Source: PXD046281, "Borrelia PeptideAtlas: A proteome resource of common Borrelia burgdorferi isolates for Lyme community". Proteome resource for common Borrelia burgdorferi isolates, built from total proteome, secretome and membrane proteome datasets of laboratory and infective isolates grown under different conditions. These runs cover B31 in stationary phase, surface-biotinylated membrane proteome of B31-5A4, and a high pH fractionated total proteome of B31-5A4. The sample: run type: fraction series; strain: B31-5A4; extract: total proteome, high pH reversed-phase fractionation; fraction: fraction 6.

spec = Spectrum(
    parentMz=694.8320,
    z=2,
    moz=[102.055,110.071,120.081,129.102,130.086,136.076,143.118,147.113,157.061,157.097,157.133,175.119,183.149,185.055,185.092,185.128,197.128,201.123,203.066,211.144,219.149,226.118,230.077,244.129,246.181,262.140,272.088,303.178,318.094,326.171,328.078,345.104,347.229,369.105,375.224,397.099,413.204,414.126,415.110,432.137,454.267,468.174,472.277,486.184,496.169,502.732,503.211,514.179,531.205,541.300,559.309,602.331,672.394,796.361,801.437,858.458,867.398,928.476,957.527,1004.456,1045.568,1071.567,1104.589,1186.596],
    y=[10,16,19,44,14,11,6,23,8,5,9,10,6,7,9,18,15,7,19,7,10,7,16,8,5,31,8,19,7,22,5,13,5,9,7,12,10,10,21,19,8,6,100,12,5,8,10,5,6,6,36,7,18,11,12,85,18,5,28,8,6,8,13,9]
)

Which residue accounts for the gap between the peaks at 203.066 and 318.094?
The distance between the peaks is 115.028, which fits the residue mass of asparagine (N) with deamidation, 115.027.

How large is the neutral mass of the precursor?
1387.649 Da, calculated as (m/z − 1.00728) × 2.

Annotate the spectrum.
y4 472.277, y8 858.458, y1-H2O 129.102, y5 559.309, y2 262.140, y9 957.527, y1 147.113, PLD internal 326.171, b4-NH3 415.110, b4 432.137, b2 203.066, y6 672.394, N[Deamidated]N internal 230.077, y1-NH3 130.086, N[Deamidated]N[Deamidated]N internal 345.104, y7 801.437, a5 503.211, SPLD internal 413.204, immonium E 102.055, b4-H2O 414.126, y11 1186.596, SP internal 185.092, y2-H2O 244.129, y4-H2O 454.267, y10 1071.567, b2-H2O 185.055, b3 318.094, LS internal 201.123, PL internal 211.144, y3 375.224, y5-H2O 541.300, b5 531.205, PL-CO internal 183.149, b5-NH3 514.179, VG internal 157.097

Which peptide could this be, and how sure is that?
SN[Deamidated]N[Deamidated]NVGELSPLDK, probability 0.98

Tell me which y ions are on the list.
y1, y2, y3, y4, y5, y6, y7, y8, y9, y10 and y11.